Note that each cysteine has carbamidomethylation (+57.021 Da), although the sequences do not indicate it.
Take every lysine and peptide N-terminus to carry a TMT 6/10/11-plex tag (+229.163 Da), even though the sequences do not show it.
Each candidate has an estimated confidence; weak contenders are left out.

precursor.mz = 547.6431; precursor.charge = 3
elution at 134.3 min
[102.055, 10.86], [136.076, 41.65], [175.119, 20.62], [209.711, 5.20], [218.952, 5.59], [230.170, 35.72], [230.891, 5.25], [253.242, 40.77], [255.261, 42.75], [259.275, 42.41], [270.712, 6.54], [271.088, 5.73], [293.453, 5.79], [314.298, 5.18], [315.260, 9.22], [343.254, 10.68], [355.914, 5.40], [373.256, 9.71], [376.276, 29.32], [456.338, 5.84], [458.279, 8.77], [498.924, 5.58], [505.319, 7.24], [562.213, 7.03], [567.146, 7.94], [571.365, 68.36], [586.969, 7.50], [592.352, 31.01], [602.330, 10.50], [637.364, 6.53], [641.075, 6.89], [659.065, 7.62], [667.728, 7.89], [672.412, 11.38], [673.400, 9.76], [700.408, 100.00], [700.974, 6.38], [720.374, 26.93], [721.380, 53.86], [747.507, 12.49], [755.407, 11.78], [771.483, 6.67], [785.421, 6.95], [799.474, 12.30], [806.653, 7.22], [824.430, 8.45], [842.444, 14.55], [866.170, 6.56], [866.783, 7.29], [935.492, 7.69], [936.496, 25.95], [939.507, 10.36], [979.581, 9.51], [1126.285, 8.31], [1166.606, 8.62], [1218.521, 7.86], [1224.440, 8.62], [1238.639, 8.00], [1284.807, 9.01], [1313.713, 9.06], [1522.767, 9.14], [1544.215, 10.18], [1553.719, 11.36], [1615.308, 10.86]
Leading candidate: LLDEVSYSEK 99%
Modifications: only the fixed ones
Chemical formula: C68[13C]8H123N13[15N]2O24
Calculated mass: 1639.9074 Da
Error: +0.0 ppm
Bond coverage: 9 of 9
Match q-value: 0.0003
Ions assigned: 376.276 [y1]; 505.319 [y2]; 592.352 [y3]; 755.407 [y4]; 842.444 [y5]; 343.254 [b1]; 456.338 [b2]; 571.365 [b3]; 700.408 [b4]; 799.474 [b5]; 824.430 [y5-H2O]; 315.260 [a1]; 672.412 [a4]; 771.483 [a5]; 102.055 [imm E]; 136.076 [imm Y]; 230.170 [cleaved tag]

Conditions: The biological material was derived from Mytilus galloprovincialis. The sample: run type: fraction series; material: gills; mixed conditions: control, solvent control (acetone) and TDCPP 10 µg/L at 7 and 28 days; extract: high pH reversed-phase peptide fraction; fraction: fraction 4. The digesting enzyme was trypsin. The instrument in this experiment was LTQ Orbitrap Elite.